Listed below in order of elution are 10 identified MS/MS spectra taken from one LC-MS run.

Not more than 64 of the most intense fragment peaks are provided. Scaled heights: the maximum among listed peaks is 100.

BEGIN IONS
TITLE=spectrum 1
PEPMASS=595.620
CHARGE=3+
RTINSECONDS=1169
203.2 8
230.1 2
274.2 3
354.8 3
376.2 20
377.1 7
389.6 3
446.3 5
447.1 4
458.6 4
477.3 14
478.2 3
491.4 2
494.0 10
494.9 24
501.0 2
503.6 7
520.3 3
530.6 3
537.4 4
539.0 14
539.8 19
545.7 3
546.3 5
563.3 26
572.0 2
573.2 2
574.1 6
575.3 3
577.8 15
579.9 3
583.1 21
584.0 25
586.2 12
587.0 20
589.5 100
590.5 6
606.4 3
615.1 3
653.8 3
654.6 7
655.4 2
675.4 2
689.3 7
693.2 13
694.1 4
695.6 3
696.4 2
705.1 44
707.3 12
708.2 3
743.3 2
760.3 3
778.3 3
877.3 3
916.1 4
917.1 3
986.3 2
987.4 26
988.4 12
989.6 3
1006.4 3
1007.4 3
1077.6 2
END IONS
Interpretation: (tmt)-ESC(cam)SPSEADDTK(tmt) via the M+1 peak - 99%
Theoretical neutral mass: 1782.8348 Da; Measured neutral mass: 1783.838 Da (M+1 peak)
What each peak is: {"y1": 376.2, "y1 13C": 377.1, "b2": 446.3, "y2": 477.3, "y2 13C": 478.2, "b7-H2O²⁺": 494.9, "b8²⁺": 539.0, "y8²⁺": 546.3, "parent-H2O³⁺": 589.5, "y4-H2O": 689.3, "b4": 693.2, "b4 13C": 694.1, "b11²⁺": 705.1, "y4": 707.3, "y4 13C": 708.2, "y5-H2O": 760.3, "y5": 778.3, "b6": 877.3, "b7": 1006.4}

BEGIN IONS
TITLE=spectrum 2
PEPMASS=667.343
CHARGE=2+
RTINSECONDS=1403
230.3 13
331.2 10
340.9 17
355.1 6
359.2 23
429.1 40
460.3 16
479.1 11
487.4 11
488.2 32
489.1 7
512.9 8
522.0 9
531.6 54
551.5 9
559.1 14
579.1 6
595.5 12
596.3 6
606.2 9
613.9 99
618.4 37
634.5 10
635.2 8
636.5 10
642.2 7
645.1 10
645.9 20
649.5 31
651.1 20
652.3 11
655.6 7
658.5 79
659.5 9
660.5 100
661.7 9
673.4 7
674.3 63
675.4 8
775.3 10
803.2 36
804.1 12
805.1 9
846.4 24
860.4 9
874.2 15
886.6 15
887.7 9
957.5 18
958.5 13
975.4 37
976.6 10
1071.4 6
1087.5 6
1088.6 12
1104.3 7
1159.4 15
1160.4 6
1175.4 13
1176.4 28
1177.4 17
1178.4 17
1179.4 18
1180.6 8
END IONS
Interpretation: (tmt)-Q(deam)EADEATLAR - 95%
Theoretical neutral mass: 1332.6724 Da; Measured neutral mass: 1332.671 Da
What each peak is: {"a1": 331.2, "y3 or b1": 359.2, "y4 or a2": 460.3, "b2": 488.2, "b2 13C": 489.1, "y6-H2O": 642.2, "parent-H2O²⁺": 658.5, "y6": 660.5, "b4": 674.3, "b4 13C": 675.4, "y7 or a5": 775.3, "b5": 803.2, "b5 13C": 804.1, "y8": 846.4, "b7-H2O or y9-H2O": 957.5, "y9": 975.4, "y9 13C": 976.6, "b8-NH3": 1071.4, "b8": 1088.6, "b9": 1159.4, "b9 13C": 1160.4}

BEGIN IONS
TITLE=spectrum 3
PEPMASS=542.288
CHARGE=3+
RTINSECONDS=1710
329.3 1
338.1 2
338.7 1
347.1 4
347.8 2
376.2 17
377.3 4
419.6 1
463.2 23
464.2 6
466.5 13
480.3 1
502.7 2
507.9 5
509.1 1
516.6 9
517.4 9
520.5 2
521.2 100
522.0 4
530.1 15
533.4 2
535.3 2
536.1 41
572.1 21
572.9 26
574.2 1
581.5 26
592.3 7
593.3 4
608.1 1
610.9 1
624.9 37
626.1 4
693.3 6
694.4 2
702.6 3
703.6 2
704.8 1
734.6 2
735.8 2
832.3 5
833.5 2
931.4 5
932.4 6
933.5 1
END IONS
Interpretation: (tmt)-SAEEGEVTESK(tmt) via the M+1 peak - 99%
Theoretical neutral mass: 1622.8405 Da; Organism: Mus musculus; Measured neutral mass: 1623.842 Da (M+1 peak)
What each peak is: {"y4²⁺": 347.1, "y1": 376.2, "y1 13C": 377.3, "y2": 463.2, "y2 13C": 464.2, "b7²⁺": 466.5, "b8²⁺": 516.6, "parent-H2O³⁺": 536.1, "b9-H2O²⁺": 572.1, "b9²⁺": 581.5, "y3": 592.3, "y3 13C": 593.3, "b10²⁺": 624.9, "y4": 693.3, "y4 13C": 694.4, "b6": 832.3, "b6 13C": 833.5, "b7": 931.4}

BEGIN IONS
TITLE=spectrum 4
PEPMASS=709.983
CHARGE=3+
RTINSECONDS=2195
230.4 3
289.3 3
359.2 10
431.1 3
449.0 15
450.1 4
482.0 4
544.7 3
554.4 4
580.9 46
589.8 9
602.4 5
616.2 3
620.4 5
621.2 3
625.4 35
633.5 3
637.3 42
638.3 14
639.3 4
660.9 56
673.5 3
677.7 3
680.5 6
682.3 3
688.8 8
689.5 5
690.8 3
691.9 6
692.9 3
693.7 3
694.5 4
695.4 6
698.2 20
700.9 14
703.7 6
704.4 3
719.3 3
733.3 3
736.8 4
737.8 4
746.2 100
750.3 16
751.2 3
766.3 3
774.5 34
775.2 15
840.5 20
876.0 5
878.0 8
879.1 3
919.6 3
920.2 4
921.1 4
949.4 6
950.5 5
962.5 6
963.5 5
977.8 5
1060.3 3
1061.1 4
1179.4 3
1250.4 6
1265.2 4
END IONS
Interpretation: (tmt)-SGEEEDSGSAAQLGMC(cam)NR via the M+1 peak - 90%
Theoretical neutral mass: 2125.9207 Da; Organism: Mus musculus; Measured neutral mass: 2126.927 Da (M+1 peak)
What each peak is: {"y3-H2O": 431.1, "y3": 449.0, "y3 13C": 450.1, "b10-H2O²⁺": 580.9, "b10²⁺": 589.8, "b11²⁺": 625.4, "y5": 637.3, "y5 13C": 638.3, "b13²⁺": 746.2, "y6": 750.3, "y6 13C": 751.2, "b14²⁺": 774.5, "y8": 949.4}

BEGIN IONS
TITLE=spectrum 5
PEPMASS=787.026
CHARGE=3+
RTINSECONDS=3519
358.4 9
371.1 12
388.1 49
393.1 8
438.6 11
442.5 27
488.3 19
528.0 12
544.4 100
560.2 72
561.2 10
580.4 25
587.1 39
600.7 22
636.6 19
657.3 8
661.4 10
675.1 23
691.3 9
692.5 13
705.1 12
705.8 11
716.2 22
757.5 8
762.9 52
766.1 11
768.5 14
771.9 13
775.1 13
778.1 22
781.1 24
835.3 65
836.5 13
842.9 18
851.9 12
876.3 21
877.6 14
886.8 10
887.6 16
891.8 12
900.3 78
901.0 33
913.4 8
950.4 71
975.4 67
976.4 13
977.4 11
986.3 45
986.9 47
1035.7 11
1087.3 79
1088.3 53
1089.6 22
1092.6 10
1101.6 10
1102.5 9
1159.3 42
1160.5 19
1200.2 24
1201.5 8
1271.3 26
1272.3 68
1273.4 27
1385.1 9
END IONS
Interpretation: (tmt)-NQDEC(cam)VIALHDC(cam)N(deam)GDVNR - 99%
Theoretical neutral mass: 2358.0531 Da; Measured neutral mass: 2358.056 Da
What each peak is: {"y3-NH3": 371.1, "y3": 388.1, "y9²⁺": 544.4, "y5": 560.2, "y5 13C": 561.2, "b3": 587.1, "y10²⁺": 600.7, "b9²⁺ or y11²⁺": 636.6, "y6": 675.1, "b10²⁺": 705.1, "b4": 716.2, "b11²⁺": 762.9, "parent-H2O³⁺": 781.1, "y7": 835.3, "y7 13C": 836.5, "b12²⁺": 842.9, "b5": 876.3, "y15²⁺": 886.8, "b13²⁺": 900.3, "y8": 950.4, "b6": 975.4, "b6 13C": 976.4, "b15²⁺": 986.3, "b16²⁺": 1035.7, "y9": 1087.3, "b8": 1159.3, "b8 13C": 1160.5, "y10": 1200.2, "y11": 1271.3, "b9": 1272.3, "b9 13C": 1273.4}

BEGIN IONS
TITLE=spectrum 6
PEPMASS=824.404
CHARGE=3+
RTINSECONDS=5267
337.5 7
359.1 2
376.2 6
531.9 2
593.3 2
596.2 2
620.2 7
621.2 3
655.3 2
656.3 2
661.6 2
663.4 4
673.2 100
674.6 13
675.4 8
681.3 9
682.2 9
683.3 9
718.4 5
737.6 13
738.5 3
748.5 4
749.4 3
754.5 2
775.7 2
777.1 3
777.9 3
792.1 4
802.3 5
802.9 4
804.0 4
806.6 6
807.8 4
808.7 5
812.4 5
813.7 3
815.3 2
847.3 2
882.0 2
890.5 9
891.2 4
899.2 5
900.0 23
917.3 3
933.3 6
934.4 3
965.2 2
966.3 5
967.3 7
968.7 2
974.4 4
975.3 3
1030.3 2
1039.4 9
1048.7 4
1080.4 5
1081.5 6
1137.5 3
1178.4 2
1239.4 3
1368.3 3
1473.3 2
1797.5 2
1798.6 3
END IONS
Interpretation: (tmt)-ESSSPESFGTEEGDEPSLK(tmt) via the M+1 peak - 99%
Theoretical neutral mass: 2469.1801 Da; Organism: Mus musculus; Measured neutral mass: 2470.190 Da (M+1 peak)
What each peak is: {"y1": 376.2, "b4": 620.2, "b4 13C": 621.2, "y4-H2O": 655.3, "y4-NH3": 656.3, "y4": 673.2, "y5": 802.3, "b15-H2O²⁺": 890.5, "b7": 933.3, "b7 13C": 934.4, "y7": 974.4, "b18-H2O²⁺ or b18-NH3²⁺": 1039.4, "b8": 1080.4, "b9": 1137.5, "b15": 1797.5}

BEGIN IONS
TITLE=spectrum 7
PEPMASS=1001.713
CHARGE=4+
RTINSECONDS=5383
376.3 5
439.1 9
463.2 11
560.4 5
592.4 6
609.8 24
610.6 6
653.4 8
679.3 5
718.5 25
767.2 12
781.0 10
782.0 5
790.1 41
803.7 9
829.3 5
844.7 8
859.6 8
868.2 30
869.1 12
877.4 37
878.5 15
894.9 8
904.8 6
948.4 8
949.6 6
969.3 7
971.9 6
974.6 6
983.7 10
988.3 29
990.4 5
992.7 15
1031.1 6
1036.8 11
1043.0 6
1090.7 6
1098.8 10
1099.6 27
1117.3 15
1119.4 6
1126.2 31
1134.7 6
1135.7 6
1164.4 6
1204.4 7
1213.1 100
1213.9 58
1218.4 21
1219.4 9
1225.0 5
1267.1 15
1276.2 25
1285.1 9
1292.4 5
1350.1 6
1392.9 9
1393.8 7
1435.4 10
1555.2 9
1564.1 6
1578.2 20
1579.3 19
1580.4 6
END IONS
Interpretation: (tmt)-TNDSTEQNVSDGTPMPDSYPTTPSSTDAPTSESK(tmt) via the M+1 peak - 95%
Theoretical neutral mass: 4001.8214 Da; Organism: Mus musculus; Measured neutral mass: 4002.823 Da (M+1 peak)
What each peak is: {"y1": 376.3, "y6²⁺ or b6²⁺": 439.1, "y2": 463.2, "y3": 592.4, "b9²⁺": 609.8, "y4": 679.3, "y12²⁺": 718.5, "b13²⁺": 790.1, "y15²⁺": 868.2, "y6": 877.4, "y6 13C": 878.5, "y7": 948.4, "b7-NH3": 988.3, "y17²⁺": 992.7, "y19²⁺": 1098.8, "b8": 1119.4, "b19-H2O²⁺": 1126.2, "y21²⁺": 1213.1, "b9": 1218.4, "b9 13C": 1219.4, "b21-H2O²⁺": 1225.0, "y23²⁺": 1292.4, "y25²⁺": 1392.9}

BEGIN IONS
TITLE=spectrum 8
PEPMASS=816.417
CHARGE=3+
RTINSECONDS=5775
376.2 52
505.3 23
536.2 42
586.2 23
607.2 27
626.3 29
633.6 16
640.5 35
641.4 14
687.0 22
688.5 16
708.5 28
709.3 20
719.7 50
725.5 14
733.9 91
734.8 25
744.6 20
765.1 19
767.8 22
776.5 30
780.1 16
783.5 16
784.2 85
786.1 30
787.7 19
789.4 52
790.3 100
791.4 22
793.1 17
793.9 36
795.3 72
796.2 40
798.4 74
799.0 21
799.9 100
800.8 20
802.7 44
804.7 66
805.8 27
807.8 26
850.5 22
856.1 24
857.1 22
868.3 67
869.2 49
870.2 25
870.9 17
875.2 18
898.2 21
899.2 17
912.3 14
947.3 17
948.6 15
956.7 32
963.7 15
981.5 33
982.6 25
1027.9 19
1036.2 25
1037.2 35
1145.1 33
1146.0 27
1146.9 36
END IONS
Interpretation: (tmt)-K(tmt)GEVSC(cam)C(cam)WIC(cam)TAC(cam)K(tmt) via the M+1 peak - 99%
Theoretical neutral mass: 2445.2246 Da; Measured neutral mass: 2446.229 Da (M+1 peak)
What each peak is: {"y1": 376.2, "y2": 536.2, "y3": 607.2, "b2-H2O": 626.3, "b7²⁺": 640.5, "y4": 708.5, "b8²⁺": 733.9, "y9²⁺": 744.6, "y10²⁺": 787.7, "b9²⁺": 790.3, "y5": 868.3, "y6": 981.5, "y6 13C": 982.6, "b13²⁺": 1036.2}

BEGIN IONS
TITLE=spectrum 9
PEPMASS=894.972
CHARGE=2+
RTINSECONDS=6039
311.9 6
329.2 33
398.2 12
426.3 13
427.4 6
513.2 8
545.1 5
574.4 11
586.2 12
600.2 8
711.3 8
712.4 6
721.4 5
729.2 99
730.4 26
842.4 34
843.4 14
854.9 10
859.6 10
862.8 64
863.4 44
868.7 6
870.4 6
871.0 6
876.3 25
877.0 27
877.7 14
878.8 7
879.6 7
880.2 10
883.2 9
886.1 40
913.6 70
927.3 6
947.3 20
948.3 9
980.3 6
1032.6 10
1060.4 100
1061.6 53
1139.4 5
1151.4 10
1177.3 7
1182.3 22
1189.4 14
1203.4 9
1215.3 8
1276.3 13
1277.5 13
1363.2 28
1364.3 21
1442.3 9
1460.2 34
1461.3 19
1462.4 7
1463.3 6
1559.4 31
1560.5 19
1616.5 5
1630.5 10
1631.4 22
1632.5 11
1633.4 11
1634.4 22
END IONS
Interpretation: (tmt)-PVSSELAFPSSEPGR - 99%
Theoretical neutral mass: 1787.9257 Da; Organism: Mus musculus; Measured neutral mass: 1787.929 Da
What each peak is: {"y3-NH3": 311.9, "y3": 329.2, "a2": 398.2, "b2": 426.3, "b3": 513.2, "y5": 545.1, "y11-H2O²⁺": 586.2, "b4": 600.2, "b5-H2O": 711.3, "y7 or b5": 729.2, "b6": 842.4, "b6 13C": 843.4, "y8": 876.3, "parent-H2O²⁺": 886.1, "b7": 913.6, "y9": 947.3, "y9 13C": 948.3, "y10": 1060.4, "y10 13C": 1061.6, "b9-H2O": 1139.4, "y11": 1189.4, "y12": 1276.3}

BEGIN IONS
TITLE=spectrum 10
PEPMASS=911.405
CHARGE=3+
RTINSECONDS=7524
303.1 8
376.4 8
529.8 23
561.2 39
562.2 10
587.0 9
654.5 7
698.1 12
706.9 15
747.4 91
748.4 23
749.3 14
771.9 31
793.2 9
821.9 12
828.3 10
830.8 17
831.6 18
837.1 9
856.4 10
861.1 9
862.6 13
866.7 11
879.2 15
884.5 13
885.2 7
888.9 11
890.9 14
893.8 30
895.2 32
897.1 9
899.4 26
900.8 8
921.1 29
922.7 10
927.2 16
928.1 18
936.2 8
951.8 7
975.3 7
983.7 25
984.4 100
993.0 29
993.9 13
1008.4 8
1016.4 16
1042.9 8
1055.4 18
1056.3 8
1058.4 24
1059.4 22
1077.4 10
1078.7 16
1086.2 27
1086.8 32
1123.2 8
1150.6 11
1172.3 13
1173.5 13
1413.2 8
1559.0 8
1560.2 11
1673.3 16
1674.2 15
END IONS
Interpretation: (tmt)-GDEDFQSDSDSFNPTLWEEQR via the M+1 peak - 90%
Theoretical neutral mass: 2730.1884 Da; Measured neutral mass: 2731.193 Da (M+1 peak)
What each peak is: {"y2": 303.1, "y8²⁺": 529.8, "y4": 561.2, "y4 13C": 562.2, "y9²⁺": 587.0, "b11²⁺": 706.9, "y5": 747.4, "y5 13C": 748.4, "b5": 793.2, "b13-H2O²⁺": 828.3, "b13²⁺": 837.1, "y14²⁺": 862.6, "b6": 921.1, "b15-H2O²⁺": 927.2, "b15²⁺": 936.2, "b16²⁺": 993.0, "b7": 1008.4, "y8": 1058.4, "b17²⁺": 1086.2, "b8": 1123.2, "b18²⁺": 1150.6, "y9": 1172.3}

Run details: Species in the dataset: Homo sapiens and Mus musculus. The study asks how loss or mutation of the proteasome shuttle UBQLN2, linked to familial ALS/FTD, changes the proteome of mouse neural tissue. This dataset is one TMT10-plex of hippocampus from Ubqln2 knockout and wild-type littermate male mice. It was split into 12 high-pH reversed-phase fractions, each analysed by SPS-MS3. Sample details: material: hippocampus; tmt channels: Ubqln2 knockout and wild type littermates mixed; method: TMT10-plex SPS-MS3, Orbitrap Fusion; fraction: 4. Enzyme used for proteolysis: trypsin. Fragmentation | CID. Fragment m/z values are accurate only to about 0.5.